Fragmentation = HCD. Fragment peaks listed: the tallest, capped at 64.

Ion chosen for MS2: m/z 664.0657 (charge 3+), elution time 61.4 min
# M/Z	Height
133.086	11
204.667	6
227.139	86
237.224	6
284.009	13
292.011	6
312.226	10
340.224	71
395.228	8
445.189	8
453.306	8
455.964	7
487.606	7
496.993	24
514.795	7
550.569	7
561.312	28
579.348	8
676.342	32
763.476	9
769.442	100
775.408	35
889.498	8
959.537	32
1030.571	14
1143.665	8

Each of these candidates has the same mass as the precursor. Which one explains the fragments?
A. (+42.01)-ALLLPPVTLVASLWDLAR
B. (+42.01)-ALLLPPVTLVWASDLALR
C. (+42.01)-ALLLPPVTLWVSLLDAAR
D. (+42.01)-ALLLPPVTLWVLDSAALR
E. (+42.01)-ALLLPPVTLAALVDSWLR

It is E, (+42.01)-ALLLPPVTLAALVDSWLR.

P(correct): 99%
Assigned peaks: 227.14: b2; 312.23: a3; 340.22: b3; 395.23: PPVT internal; 453.31: b4; 561.31: y4; 579.35: PPVTLA internal; 676.34: y5; 769.44: y14²⁺; 775.41: y6; 959.54: y8; 1030.57: y9; 1143.67: y10